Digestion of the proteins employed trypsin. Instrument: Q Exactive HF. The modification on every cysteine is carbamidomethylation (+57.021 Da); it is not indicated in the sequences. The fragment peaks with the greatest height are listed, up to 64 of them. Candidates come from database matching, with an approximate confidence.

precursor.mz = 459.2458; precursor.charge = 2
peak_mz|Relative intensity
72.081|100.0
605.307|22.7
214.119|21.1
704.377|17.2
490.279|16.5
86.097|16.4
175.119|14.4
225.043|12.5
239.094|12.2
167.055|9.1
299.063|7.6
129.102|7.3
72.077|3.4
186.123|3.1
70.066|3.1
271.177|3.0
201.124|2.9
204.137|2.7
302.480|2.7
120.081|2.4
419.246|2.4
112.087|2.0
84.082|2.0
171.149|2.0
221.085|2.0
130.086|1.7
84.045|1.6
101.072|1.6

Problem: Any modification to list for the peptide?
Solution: The answer is no.

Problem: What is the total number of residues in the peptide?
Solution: Its length is 9 residues.

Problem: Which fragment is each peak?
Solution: 175.119 -> y1; 419.246 -> y3; 490.279 -> y4; 605.307 -> y5; 704.377 -> y6; 214.119 -> b3; 271.177 -> y2-NH3; 186.123 -> a3; 72.081 -> imm(V); 86.097 -> imm(L/I); 112.087 -> imm(R-NH3)

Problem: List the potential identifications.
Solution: GGVVDAMIR
Confidence: 99%

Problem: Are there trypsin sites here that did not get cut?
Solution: The peptide contains none.

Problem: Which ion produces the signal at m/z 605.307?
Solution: Ion: y5. m/z: 605.307. Corresponds to the last 5 residues (DAMIR), charge 1+.